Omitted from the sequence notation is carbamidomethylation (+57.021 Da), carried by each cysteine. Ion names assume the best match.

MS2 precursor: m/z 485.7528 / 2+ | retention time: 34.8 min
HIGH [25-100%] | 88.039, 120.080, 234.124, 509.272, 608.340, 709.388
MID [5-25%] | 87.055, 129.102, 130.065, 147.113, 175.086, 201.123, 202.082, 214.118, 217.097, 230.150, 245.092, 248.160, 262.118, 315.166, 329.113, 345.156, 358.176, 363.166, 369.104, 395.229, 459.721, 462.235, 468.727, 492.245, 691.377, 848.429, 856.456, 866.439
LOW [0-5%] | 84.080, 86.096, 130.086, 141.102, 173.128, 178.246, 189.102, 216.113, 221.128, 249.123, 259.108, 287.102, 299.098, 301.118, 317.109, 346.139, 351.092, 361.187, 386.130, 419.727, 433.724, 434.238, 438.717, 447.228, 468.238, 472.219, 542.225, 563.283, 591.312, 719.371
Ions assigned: 147.113 [y1], 248.160 [y2], 395.229 [y3], 509.272 [y4], 608.340 [y5], 709.388 [y6], 856.456 [y7], 262.118 [b2], 363.166 [b3], 462.235 [b4], 129.102 [y1-H2O], 130.086 [y1-NH3], 230.150 [y2-H2O], 492.245 [y4-NH3], 591.312 [y5-NH3], 691.377 [y6-H2O], 419.727 [y7-H2O(2+)], 245.092 [b2-NH3], 345.156 [b3-H2O], 346.139 [b3-NH3], 87.055 [a1], 234.124 [a2], 434.238 [a4], 173.128 [internal TV-CO], 201.123 [internal TV], 214.118 [internal VN], 221.128 [internal FT-CO], 249.123 [internal FT], 315.166 [internal TVN], 361.187 [internal VNF], 84.080 [K-NH3 immonium], 120.080 [F immonium]
Potential peptides: {"NFTVNFTK": "99%"}
PTMs: none; Molecular formula: C45H67N11O13; Mass error: -1.0 ppm; Share of listed intensity explained: 72%; Observed mass: 969.491 Da; Order taken from the database: none

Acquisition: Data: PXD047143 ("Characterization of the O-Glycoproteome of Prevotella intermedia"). The sample was prepared from Prevotella intermedia ATCC 25611 = DSM 20706. Sample details: strain: ATCC 25611. The protease here was trypsin. The instrument used was Orbitrap Fusion Lumos.